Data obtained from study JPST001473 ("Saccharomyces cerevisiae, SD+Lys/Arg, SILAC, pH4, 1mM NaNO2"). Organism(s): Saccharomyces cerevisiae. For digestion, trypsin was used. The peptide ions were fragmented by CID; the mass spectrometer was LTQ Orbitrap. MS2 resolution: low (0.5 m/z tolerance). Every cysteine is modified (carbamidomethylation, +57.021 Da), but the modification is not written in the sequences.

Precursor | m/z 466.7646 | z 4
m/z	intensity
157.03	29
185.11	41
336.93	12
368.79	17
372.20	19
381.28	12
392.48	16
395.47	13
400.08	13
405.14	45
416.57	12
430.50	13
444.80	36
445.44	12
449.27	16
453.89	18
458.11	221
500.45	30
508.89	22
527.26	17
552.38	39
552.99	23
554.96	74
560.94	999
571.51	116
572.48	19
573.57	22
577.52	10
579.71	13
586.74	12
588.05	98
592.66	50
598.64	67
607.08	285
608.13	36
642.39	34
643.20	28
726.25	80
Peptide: ALTKFEASQVTEKQRK (prob. 0.99)
Modified residues: none
Theoretical neutral mass: 1863.0214 Da
Precursor error: +4.2 ppm
Explained intensity: 51%
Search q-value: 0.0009
Precursor neutral mass: 1863.029 Da
Order not shown by the fragments: A1-L2, T3-K4, F5-E6, V10-K16
Ion assignments:
mz,ion
157.03,a2
185.11,b2
444.80,y7(2+)
508.89,y8(2+)
552.38,y9(2+)
560.94,y14(3+)
588.05,y10(2+)
726.25,y12(2+)